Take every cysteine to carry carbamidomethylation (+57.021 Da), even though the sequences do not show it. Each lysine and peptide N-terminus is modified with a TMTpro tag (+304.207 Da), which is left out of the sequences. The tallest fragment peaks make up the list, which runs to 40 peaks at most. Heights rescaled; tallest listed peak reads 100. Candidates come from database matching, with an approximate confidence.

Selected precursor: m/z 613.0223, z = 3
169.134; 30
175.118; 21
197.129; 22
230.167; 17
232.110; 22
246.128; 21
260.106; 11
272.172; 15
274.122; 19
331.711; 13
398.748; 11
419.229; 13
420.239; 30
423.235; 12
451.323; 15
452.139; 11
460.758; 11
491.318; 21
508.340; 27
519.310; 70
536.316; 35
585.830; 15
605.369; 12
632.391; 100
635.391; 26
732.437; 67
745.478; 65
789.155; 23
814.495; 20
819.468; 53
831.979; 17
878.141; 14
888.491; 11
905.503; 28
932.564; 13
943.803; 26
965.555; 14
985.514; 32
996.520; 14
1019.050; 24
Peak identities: 175.118 is y1+ +R; 423.235 is y3+ +TF; 536.316 is y4+ +I; 635.391 is y5+ +V; 732.437 is y6+ +P; 819.468 is y7+ +S; 932.564 is y8+ +I; 420.239 is b1+ +D; 519.310 is b2+ +V; 632.391 is b3+ +I; 745.478 is b4+ +L; 905.503 is b5+ +C; 491.318 is a2+; 169.134 is PV-CO internal; 197.129 is PV internal; 246.128 is LC-CO internal; 274.122 is LC internal
Suggested sequence: DVILCISPVITFR, probability 0.99
Elemental formula: C78[13C]7H142N18[15N]2O22S | Precursor mass error: -2.9 ppm | Intensity explained: 62% | Backbone bonds with an ion: 11 of 12 | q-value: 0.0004 | Protein: 1-phosphatidylinositol 3-phosphate 5-kinase (PIKFYVE, Q9Y2I7) | Protein's organism: Homo sapiens | Residues the ladder does not order: T11-F12

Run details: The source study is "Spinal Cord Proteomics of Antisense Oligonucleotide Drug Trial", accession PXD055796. The sample was obtained from Homo sapiens. Conditions of this sample: run type: fraction series; material: spinal cord tissue; extract: high-pH reversed-phase peptide fraction; fraction: 28. Protease: trypsin. Tandem mass spectra were obtained on Orbitrap Astral by means of HCD fragmentation.